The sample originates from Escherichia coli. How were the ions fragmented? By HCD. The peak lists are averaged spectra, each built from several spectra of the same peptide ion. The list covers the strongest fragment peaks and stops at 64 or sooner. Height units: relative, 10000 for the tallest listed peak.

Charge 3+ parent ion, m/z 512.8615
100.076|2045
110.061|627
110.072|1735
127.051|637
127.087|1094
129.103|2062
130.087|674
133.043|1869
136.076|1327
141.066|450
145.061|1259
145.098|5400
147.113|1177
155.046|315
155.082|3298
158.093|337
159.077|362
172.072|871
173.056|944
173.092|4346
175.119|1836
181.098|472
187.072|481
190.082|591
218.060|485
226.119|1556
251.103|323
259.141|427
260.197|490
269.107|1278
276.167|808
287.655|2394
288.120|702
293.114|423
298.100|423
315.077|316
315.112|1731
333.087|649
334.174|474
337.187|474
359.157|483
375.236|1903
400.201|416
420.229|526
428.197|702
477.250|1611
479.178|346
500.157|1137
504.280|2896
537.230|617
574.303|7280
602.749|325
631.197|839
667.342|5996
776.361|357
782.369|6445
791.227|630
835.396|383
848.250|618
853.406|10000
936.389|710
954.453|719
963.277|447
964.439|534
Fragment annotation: y1 +K (147.113); y2 +L (260.197); y3 +C[Carbamidomethyl] (420.229); y4 +G (477.250); y5 +P (574.303); y5^2 (287.655); y7 +SD (776.361); y8 +C[Carbamidomethyl] (936.389); y9^2 +H (537.230); y10^2 +M (602.749); b2 +DG (173.056); b3 +C[Carbamidomethyl] (333.087); b7 (848.250); b8 +D (963.277); y1-H2O (129.103); y1-NH3 (130.087); b2-H2O (155.046); b3-H2O (315.077); a2 (145.061); internal PGC[Carbamidomethyl] (315.112); internal PGC[Carbamidomethyl]L (428.197); internal HC[Carbamidomethyl]SD (500.157); immonium H (110.072); immonium C(cam) (133.043)
Proposed peptides:
1) DGC[Carbamidomethyl]MHC[Carbamidomethyl]SDPGC[Carbamidomethyl]LK (0.99)
Modifications: carbamidomethylation on C3, carbamidomethylation on C6 and carbamidomethylation on C11
Elemental formula: C58H93N19O22S4
Matched intensity: 32%
Cleavages seen: 11 of 12
Source protein: Formate dehydrogenase-O iron-sulfur subunit (fdoH, P0AAJ5)
Taxon: Escherichia coli